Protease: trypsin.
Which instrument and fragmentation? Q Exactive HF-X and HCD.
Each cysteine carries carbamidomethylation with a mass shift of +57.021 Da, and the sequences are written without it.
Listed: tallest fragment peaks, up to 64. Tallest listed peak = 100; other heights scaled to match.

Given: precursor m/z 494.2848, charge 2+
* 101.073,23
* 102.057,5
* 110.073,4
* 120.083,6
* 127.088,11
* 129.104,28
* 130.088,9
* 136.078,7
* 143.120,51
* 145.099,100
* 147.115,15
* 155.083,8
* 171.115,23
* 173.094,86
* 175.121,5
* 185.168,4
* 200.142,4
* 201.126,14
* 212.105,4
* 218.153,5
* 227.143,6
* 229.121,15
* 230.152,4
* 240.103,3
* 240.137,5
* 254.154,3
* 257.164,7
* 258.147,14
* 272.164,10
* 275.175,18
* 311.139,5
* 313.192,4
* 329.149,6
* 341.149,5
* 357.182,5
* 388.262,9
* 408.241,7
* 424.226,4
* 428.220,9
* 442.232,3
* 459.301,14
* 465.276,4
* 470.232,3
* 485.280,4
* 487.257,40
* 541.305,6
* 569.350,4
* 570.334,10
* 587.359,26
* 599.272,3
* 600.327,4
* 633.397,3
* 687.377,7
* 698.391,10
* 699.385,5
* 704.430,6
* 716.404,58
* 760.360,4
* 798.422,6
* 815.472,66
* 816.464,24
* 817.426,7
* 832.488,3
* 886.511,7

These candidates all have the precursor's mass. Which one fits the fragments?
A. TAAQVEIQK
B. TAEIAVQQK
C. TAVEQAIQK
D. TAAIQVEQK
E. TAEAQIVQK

C
Ion types: b and y; matched: 7 for A, 6 for B, 12 for C, 7 for D and 6 for E.

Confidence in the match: firm
Ion assignments: 101.07 (Imm-Q), 102.06 (Imm-E), 129.10 (y1-H2O), 130.09 (y1-NH3), 143.12 (internal AV-CO), 145.10 (a2), 147.12 (y1), 155.08 (b2-H2O), 171.12 (internal AV), 173.09 (b2), 201.13 (internal VE-CO), 229.12 (internal VE), 230.15 (y4^2+), 254.15 (b3-H2O), 257.16 (y2-H2O), 258.15 (y2-NH3), 272.16 (b3), 275.18 (y2), 311.14 (internal EQA-H2O), 313.19 (internal QAI), 329.15 (internal EQA), 357.18 (internal VEQ), 388.26 (y3), 408.24 (y7^2+), 428.22 (internal AVEQ), 442.23 (internal EQAI), 459.30 (y4), 485.28 (prec-H2O^2+), 570.33 (y5-NH3), 587.36 (y5), 698.39 (y6-H2O), 716.40 (y6), 815.47 (y7), 886.51 (y8)